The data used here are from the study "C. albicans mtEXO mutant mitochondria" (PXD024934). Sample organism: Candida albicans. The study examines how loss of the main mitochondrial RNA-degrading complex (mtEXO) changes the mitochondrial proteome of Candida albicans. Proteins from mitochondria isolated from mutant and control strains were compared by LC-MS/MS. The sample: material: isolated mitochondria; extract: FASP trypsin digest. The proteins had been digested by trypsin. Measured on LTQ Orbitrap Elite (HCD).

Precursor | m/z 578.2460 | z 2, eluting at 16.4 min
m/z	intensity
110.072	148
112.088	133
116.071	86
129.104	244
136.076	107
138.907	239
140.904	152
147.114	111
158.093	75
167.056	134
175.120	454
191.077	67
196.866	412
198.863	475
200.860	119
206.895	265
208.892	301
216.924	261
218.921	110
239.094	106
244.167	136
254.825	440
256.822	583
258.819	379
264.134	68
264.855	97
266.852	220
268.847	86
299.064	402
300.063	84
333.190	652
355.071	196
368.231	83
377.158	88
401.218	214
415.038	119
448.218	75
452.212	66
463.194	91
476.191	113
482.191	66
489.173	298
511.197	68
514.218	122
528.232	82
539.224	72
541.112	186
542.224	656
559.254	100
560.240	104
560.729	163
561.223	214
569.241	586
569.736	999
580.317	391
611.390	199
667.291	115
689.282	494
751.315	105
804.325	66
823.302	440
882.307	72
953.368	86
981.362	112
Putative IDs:
* QYHQEDASR with a sodium ion in place of a proton (+21.982 Da) (unlocalised) | 90%
Measured neutral mass: 1154.477 Da
Assigned peaks:
110.072	148	Imm-H
112.088	133	Imm-R-NH3
116.071	86	?
129.104	244	?
136.076	107	Imm-Y
138.907	239	?
140.904	152	?
147.114	111	?
158.093	75	y1-NH3
167.056	134	?
175.120	454	y1
191.077	67	?
196.866	412	?
198.863	475	?
200.860	119	?
206.895	265	?
208.892	301	?
216.924	261	?
218.921	110	?
239.094	106	?
244.167	136	?
254.825	440	?
256.822	583	?
258.819	379	?
264.134	68	a2
264.855	97	?
266.852	220	?
268.847	86	?
299.064	402	?
300.063	84	?
333.190	652	y3
355.071	196	?
368.231	83	?
377.158	88	?
401.218	214	?
415.038	119	?
448.218	75	y4
452.212	66	?
463.194	91	?
476.191	113	?
482.191	66	?
489.173	298	?
511.197	68	?
514.218	122	y8++
528.232	82	?
539.224	72	?
541.112	186	?
542.224	656	?
559.254	100	?
560.240	104	?
560.729	163	?
561.223	214	?
569.241	586	prec-H2O++
569.736	999	prec-NH3++
580.317	391	?
611.390	199	?
667.291	115	?
689.282	494	?
751.315	105	?
804.325	66	?
823.302	440	b6
882.307	72	?
953.368	86	?
981.362	112	?